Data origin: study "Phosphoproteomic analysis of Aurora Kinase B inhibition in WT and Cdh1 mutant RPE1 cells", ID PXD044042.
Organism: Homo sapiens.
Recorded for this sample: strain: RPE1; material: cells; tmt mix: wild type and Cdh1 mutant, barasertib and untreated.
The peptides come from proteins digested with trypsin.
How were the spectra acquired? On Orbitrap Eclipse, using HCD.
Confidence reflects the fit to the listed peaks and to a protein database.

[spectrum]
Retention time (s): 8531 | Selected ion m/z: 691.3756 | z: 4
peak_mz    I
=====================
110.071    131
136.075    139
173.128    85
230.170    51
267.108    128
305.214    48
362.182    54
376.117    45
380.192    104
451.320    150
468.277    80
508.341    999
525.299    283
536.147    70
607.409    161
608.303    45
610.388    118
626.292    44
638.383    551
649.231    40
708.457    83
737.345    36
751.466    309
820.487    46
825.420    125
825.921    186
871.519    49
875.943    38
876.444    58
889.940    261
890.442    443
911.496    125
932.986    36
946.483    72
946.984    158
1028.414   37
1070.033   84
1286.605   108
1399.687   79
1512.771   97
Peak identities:
451.32: y1
508.34: y2
607.41: y3
708.46: y4
871.52: y5
468.28: b1
525.30: b2
638.38: b3
751.47: b4
911.50: b5
1286.61: b8
1399.69: b9
1512.77: b10
825.42: b11++
889.94: b12++
946.48: b13++
610.39: a3
267.11: int. HE
362.18: int. IHE-H2O
376.12: int. MED
380.19: int. IHE
536.15: int. C[+57.0215]MED
110.07: imm H
136.08: imm Y
305.21: cleaved tag
825.92: b11++ 13C
890.44: b12++ 13C
946.98: b13++ 13C
Interpretation: [+304.2071]-YGIIC[+57.0215]MEDLIHEIYTVGK[+304.2071]
Reliability: 0.99
Elemental formula: C113[13C]14H202N24[15N]4O35S2
Theoretical neutral mass: 2761.4680 Da
Bonds covered: 15 of 17
Protein match: Large ribosomal subunit protein uL30 (RPL7, P18124)
Order not shown by the fragments: M6-D8